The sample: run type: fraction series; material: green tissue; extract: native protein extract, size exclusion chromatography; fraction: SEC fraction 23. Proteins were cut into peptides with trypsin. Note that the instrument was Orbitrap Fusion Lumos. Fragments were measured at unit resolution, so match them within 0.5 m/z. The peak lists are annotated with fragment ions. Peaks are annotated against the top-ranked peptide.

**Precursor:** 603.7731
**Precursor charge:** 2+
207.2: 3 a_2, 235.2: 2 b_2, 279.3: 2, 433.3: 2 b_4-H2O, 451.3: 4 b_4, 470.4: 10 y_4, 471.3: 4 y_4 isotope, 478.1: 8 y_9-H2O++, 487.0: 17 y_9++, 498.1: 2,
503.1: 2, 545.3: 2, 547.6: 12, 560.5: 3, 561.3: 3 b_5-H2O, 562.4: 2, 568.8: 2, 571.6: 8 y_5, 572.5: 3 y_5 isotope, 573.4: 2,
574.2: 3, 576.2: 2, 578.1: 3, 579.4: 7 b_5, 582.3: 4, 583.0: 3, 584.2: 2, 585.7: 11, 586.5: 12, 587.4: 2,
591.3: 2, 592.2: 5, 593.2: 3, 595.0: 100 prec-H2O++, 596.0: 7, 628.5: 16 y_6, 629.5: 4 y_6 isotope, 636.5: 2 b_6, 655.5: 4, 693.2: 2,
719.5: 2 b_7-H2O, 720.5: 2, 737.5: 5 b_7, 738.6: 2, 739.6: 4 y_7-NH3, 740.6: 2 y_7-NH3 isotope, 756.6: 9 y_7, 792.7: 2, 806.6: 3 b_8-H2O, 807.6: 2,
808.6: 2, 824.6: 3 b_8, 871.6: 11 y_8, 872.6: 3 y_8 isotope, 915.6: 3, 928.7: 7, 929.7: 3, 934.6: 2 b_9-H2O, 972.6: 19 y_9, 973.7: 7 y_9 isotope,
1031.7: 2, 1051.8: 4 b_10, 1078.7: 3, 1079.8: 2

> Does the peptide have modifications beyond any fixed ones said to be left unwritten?
No, there is none to report.

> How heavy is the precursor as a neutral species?
Evaluating 2 × (m/z − 1.00728) gives 1205.532 Da.

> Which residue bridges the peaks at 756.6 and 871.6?
Difference 115.0, in line with aspartate (D) (residue mass 115.0).

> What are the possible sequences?
SFTDQGTSQVH (prob. 0.99)

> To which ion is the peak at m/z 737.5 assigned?
m/z 737.5, ion b_7, the first 7 residues (SFTDQGT), charge 1+.

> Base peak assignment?
The identity of the m/z 595.0 peak is prec-H2O++: the whole peptide after loss of water.

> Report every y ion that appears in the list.
y4, y5, y6, y7, y8 and y9.